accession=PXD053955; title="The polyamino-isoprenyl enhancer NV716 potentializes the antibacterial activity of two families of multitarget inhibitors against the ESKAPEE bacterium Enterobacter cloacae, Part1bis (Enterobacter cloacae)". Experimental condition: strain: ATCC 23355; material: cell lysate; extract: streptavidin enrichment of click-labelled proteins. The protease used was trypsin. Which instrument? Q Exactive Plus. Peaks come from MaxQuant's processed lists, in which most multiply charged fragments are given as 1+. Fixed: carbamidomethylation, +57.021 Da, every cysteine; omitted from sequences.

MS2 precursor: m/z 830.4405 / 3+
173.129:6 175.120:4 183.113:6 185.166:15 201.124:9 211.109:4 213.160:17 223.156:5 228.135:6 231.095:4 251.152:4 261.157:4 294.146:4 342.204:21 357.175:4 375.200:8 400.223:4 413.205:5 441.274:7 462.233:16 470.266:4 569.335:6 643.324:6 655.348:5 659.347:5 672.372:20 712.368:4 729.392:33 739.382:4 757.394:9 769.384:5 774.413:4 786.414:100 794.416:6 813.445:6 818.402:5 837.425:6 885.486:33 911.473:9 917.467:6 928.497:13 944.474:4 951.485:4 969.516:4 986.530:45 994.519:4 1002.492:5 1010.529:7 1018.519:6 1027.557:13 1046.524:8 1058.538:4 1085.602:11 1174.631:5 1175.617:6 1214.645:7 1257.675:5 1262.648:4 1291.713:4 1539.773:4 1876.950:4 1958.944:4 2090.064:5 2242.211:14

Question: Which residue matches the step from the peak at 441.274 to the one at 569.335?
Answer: Peak-to-peak difference 128.061; matches glutamine (Q), residue mass 128.059.

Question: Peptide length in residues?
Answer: Its length is 23 residues.

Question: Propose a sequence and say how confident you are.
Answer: VLEVQGMK[Carbamyl]VFTEVTVGGPLSNNK
ID confidence: fairly high, 90%

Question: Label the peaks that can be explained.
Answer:
| m/z | ion |
|---|---|
| 173.129 | int. VT-CO |
| 183.113 | int. VT-H2O |
| 185.166 | a2 |
| 201.124 | int. VT |
| 213.160 | b2 |
| 228.135 | int. VQ |
| 261.157 | y2 |
| 342.204 | b3 |
| 375.200 | y3 |
| 441.274 | b4 |
| 462.233 | y4 |
| 470.266 | int. LEVQ |
| 569.335 | b5 |
| 655.348 | y6-NH3 |
| 672.372 | y6 |
| 712.368 | y7-NH3 |
| 729.392 | y7 |
| 739.382 | b7-H2O |
| 757.394 | b7 |
| 769.384 | y8-NH3 |
| 786.414 | y8 |
| 794.416 | b14-NH3 2+ |
| 885.486 | y9 |
| 911.473 | b8-NH3 |
| 928.497 | b8 |
| 986.530 | y10 |
| 1010.529 | b9-NH3 |
| 1027.557 | b9 |
| 1085.602 | y11 |
| 1174.631 | b10 |
| 1214.645 | y12 |
| 1257.675 | b11-H2O |

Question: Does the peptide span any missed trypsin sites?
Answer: None present.

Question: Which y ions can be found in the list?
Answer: y2, y3, y4, y6, y7, y8, y9, y10, y11 and y12.

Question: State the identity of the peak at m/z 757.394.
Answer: The identity of the m/z 757.394 peak is b7: the first 7 residues (VLEVQGM), charge 1+.